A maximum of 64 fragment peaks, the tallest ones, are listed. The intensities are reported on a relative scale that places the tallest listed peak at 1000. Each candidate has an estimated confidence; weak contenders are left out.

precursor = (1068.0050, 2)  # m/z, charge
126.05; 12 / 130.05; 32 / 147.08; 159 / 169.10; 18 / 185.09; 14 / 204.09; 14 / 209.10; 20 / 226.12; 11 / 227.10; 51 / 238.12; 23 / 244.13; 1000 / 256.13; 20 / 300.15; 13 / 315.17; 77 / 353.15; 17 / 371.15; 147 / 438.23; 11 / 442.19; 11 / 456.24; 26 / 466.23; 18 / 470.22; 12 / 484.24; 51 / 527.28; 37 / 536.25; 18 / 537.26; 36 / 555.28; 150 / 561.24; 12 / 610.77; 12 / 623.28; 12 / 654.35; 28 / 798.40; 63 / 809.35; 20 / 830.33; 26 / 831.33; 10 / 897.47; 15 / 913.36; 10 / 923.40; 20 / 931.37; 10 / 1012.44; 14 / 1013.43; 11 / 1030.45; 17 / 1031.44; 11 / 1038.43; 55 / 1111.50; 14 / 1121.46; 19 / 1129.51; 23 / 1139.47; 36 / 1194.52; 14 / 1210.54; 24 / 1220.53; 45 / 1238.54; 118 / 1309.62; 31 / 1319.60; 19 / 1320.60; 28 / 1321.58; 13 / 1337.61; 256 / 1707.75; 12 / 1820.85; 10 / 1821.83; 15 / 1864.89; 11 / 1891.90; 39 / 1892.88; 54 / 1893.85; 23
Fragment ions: 147.08 y1 +Q, 244.13 y2 +P, 315.17 y3 +A, 798.40 y8, 897.47 y9 +V, 209.10 b2 +HA, 536.25 b5 +PTE, 623.28 b6 +S, 809.35 b7 +W, 923.40 b8 +N, 1038.43 b9 +D, 1139.47 b10 +T, 1238.54 b11 +V, 1337.61 b12 +V, 1707.75 b16, 1820.85 b17 +L, 1891.90 b18 +A, 130.05 y1-NH3, 226.12 y2-H2O, 227.10 y2-NH3, 1309.62 y13-NH3, 1121.46 b10-H2O, 561.24 b10-H2O++, 1220.53 b11-H2O, 610.77 b11-H2O++, 1319.60 b12-H2O, 1210.54 a11, 169.10 internal AP, 185.09 internal PS, 238.12 internal PSA-H2O, 256.13 internal PSA, 300.15 internal ADL, 371.15 internal PSAD, 484.24 internal PSADL, 555.28 internal PSADLA, 1320.60 b12-H2O iso1
Sequence: HAPTESWNDTVVPSADLAPQ
Confidence: 0.99
Mods: none | Chemical formula: C93H139N25O33 | Theoretical neutral mass: 2133.9967 Da | Intensity explained: 84% | Bond coverage: 13 of 19 | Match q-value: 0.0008 | Precursor neutral mass: 2133.995 Da | Residues the ladder does not order: H1-A2, P3-E5, P13-D16

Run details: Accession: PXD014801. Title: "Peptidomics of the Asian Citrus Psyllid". Species sampled: Diaphorina citri. Protease: none. Analysis was carried out on Orbitrap Fusion Lumos.